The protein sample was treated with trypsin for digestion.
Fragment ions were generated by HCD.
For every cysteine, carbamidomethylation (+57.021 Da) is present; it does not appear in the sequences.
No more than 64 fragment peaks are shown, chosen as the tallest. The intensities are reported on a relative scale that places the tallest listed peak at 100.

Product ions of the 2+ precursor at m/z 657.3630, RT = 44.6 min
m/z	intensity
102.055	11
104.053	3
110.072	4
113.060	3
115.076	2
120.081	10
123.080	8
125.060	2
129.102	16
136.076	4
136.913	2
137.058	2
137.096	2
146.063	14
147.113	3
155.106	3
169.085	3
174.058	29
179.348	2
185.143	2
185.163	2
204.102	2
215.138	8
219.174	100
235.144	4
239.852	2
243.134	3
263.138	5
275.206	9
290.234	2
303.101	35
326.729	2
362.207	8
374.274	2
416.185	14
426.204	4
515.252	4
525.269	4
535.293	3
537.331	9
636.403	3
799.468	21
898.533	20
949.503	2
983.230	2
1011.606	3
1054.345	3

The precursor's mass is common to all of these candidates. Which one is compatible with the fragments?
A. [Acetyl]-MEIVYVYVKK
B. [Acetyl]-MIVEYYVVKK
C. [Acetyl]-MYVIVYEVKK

A. b and y ions matched in the spectrum: 12 for A, 7 for B and 4 for C.

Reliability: 99%
Peak labels:
* 102.055 = Imm-E
* 104.053 = Imm-M
* 129.102 = y1-H2O
* 136.076 = Imm-Y
* 146.063 = a1
* 147.113 = y1
* 174.058 = b1
* 215.138 = EI-CO internal
* 235.144 = VY-CO internal
* 243.134 = EI internal
* 263.138 = VY internal
* 275.206 = y2
* 303.101 = b2
* 362.207 = VYV internal
* 374.274 = y3
* 416.185 = b3
* 426.204 = YVY internal
* 515.252 = b4
* 525.269 = VYVY internal
* 537.331 = y4
* 636.403 = y5
* 799.468 = y6
* 898.533 = y7
* 1011.606 = y8